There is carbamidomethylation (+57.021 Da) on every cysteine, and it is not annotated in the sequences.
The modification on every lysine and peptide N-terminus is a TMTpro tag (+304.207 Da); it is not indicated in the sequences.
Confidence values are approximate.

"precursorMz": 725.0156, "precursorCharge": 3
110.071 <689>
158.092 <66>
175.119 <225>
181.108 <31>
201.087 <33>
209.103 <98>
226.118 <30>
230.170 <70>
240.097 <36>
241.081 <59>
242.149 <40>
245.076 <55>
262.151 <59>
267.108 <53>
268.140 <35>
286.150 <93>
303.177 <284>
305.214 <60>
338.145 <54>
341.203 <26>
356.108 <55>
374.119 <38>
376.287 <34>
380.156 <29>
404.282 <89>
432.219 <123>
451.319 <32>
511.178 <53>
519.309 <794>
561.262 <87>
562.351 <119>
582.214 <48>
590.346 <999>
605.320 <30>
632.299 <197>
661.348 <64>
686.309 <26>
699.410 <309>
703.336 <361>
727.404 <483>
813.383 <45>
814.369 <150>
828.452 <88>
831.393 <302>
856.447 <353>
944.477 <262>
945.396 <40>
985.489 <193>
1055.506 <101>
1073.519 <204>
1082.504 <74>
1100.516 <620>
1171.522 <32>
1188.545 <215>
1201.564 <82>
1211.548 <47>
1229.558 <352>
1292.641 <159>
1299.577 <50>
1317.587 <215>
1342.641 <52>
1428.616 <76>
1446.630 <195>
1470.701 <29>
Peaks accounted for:
- 175.119: y1 +R
- 303.177: y2 +Q
- 432.219: y3 +E
- 561.262: y4 +E
- 632.299: y5 +A
- 703.336: y6 +A
- 831.393: y7 +Q
- 944.477: y8 +L
- 1073.519: y9 +E
- 1188.545: y10 +D
- 1317.587: y11 +E
- 1446.630: y12 +E
- 404.282: b1 +V
- 519.309: b2 +D
- 590.346: b3 +A
- 727.404: b4 +H
- 856.447: b5 +E
- 985.489: b6 +E
- 1100.516: b7 +D
- 1229.558: b8 +E
- 1342.641: b9 +L
- 1470.701: b10 +Q
- 158.092: y1-NH3
- 286.150: y2-NH3
- 686.309: y6-NH3
- 813.383: y7-H2O
- 814.369: y7-NH3
- 1055.506: y9-H2O
- 1171.522: y10-NH3
- 1299.577: y11-H2O
- 1428.616: y12-H2O
- 1082.504: b7-H2O
- 1211.548: b8-H2O
- 376.287: a1
- 562.351: a3
- 699.410: a4
- 828.452: a5
- 1201.564: a8
- 181.108: int(AH-CO)
- 201.087: int(AE)
- 209.103: int(AH)
- 242.149: int(LQ)
- 245.076: int(ED)
- 267.108: int(HE)
- 338.145: int(AHE)
- 356.108: int(EED-H2O)
- 374.119: int(EED)
- 511.178: int(HEED)
- 110.071: H immonium
- 305.214: whole tag
Rank 1: VDAHEEDELQAAEEQR (prob. 0.99)
Mods: only the fixed ones
Mass error: -0.3 ppm
Matched intensity: 93%
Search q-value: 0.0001
Protein match: Coiled-coil domain-containing protein 93 (Ccdc93, Q7TQK5)
Location: 237-252
Species: Mus musculus
Neutral mass: 2172.025 Da
Order not shown by the fragments: none

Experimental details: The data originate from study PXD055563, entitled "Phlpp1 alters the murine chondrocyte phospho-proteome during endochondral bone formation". Derived from Mus musculus. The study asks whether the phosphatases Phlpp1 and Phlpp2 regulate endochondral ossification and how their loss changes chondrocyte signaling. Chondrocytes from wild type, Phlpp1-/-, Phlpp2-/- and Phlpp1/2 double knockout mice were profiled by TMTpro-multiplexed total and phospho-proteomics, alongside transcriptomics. The sample: material: chondrocytes; extract: total protein (unenriched); fraction: 11. Protease: trypsin. The peptides were measured on Orbitrap Fusion Lumos.